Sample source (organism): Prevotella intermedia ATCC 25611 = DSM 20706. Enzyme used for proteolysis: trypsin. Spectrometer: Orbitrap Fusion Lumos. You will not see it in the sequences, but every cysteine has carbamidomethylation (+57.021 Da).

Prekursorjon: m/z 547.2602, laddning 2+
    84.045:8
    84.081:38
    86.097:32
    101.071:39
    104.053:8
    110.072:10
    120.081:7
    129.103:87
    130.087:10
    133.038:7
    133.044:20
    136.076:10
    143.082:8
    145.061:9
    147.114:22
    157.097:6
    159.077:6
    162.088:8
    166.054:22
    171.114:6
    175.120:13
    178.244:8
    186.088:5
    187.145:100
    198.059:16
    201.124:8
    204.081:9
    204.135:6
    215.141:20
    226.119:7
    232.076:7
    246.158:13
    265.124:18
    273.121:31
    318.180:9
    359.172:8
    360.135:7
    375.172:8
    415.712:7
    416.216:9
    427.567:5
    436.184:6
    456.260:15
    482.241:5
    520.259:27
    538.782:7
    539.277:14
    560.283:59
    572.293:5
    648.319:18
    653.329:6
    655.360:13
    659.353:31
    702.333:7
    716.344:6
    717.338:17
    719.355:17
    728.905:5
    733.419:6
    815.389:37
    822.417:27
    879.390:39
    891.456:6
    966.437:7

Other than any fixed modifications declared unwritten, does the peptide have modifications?
Yes, modified as follows: oxidation on M7.

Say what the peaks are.
84.045 (immonium Q-NH3) | 86.097 (immonium L/I) | 101.071 (immonium Q) | 104.053 (immonium M) | 133.044 (immonium C(cam)) | 175.120 (y1) | 187.145 (a2) | 215.141 (b2) | 360.135 (int(CAQ)) | 375.172 (b3) | 456.260 (y4-CH4SO) | 520.259 (y4) | 648.319 (y5) | 655.360 (y6-CH4SO) | 702.333 (y6-NH3) | 719.355 (y6) | 815.389 (y7-CH4SO) | 879.390 (y7)

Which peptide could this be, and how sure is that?
TICAQPM[Oxidation]TR
Probability: 95%

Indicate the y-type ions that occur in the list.
y1, y4, y5, y6 and y7.

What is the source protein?
Uncharacterized protein (PI172_0841, A0AAD1F6Y0), residues 154 to 162; number of other genes with the same peptide: 12.

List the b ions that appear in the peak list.
b2 and b3.